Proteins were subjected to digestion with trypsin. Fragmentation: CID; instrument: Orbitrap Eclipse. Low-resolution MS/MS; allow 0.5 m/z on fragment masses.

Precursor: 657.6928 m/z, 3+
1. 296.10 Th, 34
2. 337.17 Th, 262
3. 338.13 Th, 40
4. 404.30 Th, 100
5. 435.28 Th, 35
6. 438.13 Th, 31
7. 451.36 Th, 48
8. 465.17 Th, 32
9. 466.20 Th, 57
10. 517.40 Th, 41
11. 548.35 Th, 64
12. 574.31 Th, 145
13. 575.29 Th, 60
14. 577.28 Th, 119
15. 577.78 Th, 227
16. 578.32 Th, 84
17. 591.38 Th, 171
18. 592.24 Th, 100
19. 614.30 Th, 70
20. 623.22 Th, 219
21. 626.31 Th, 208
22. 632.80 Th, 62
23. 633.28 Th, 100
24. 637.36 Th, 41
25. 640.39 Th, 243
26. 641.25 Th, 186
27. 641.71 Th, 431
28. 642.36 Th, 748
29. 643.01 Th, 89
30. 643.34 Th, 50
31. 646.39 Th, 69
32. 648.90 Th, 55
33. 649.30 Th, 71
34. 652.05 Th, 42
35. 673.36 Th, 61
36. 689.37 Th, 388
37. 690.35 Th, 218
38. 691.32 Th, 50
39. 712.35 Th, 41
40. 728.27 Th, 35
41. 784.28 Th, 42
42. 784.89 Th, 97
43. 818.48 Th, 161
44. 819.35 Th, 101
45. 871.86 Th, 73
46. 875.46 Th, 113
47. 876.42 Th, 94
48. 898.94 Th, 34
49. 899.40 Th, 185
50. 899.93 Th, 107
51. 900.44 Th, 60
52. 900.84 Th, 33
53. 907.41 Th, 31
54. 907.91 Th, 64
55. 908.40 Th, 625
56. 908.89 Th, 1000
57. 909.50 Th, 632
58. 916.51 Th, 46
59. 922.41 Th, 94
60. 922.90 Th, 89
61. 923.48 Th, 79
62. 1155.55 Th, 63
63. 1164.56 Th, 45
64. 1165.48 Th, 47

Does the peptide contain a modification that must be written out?
Yes. The peptide carries the following: a TMTpro tag on the N-terminus.

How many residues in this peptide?
It contains 15 residues.

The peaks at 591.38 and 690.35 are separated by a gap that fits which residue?
Taking the difference yields 98.97, in agreement with valine (V), residue mass 99.07.

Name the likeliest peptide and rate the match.
(tmtpro)-VIGDEGYGSVVPYRR 99%

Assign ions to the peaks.
404.30 b1
517.40 b2
548.35 b8²⁺
574.31 b3 or y4-NH3
577.78 y10²⁺
591.38 y4
641.71 y11²⁺ or b10²⁺
673.36 y5-NH3
689.37 b4
690.35 y5
691.32 y5 iso1
784.89 y14²⁺
818.48 b5
819.35 b5 iso1
875.46 b6
899.40 b14²⁺
916.51 y8-NH3
1164.56 b9-H2O